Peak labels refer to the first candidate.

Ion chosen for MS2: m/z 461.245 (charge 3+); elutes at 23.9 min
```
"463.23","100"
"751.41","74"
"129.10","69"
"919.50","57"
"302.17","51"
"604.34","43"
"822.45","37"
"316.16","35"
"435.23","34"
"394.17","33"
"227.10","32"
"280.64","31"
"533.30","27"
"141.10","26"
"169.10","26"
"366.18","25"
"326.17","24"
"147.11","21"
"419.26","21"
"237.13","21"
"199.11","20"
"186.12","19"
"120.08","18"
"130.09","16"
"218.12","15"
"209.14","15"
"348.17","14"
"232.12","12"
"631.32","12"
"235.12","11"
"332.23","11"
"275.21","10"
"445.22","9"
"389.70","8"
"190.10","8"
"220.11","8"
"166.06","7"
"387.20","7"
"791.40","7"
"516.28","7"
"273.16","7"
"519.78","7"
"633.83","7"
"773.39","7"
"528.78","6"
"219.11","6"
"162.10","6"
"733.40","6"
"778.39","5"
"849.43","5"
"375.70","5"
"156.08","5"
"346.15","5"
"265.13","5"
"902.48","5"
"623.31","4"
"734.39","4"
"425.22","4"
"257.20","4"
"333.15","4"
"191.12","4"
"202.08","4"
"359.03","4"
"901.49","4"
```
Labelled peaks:
y1 +K 147.11
y2 +K 275.21
y3 +G 332.23
y4 +S 419.26
y5 +N 533.30
y6 +A 604.34
y7 +F 751.41
y8 +A 822.45
y9 +P 919.50
y10 2+ +H 528.78
b2 +PE 227.10
b3 +V 326.17
b4 +H 463.23
b4 2+ 232.12
b5 2+ +P 280.64
b6 +A 631.32
b6 2+ 316.16
b7 +F 778.39
b7 2+ 389.70
b8 +A 849.43
b8 2+ 425.22
y1-H2O 129.10
y1-NH3 130.09
y2-H2O 257.20
y5-NH3 516.28
y7-H2O 733.40
y7-NH3 734.39
y9-H2O 901.49
y9-NH3 902.48
y10-H2O 2+ 519.78
y12-H2O 2+ 633.83
b4-H2O 445.22
a2 199.11
a4 435.23
internal PA-CO 141.10
internal PA 169.10
internal GK 186.12
internal AF-CO 191.12
internal NS 202.08
internal VH-CO 209.14
internal AF 219.11
internal HP 235.12
internal VH 237.13
internal SGK 273.16
internal FAN 333.15
internal EVH-H2O 348.17
internal EVH 366.18
internal PAFA 387.20
imm. F 120.08
Proposed peptide: PEVHPAFANSGKK (99%)
Modified residues: none; Formula: C62H96N18O18; Monoisotopic mass: 1380.7150 Da; Intensity explained: 85%; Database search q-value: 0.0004

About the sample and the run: Digest: trypsin. Acquisition instrument: Orbitrap Fusion.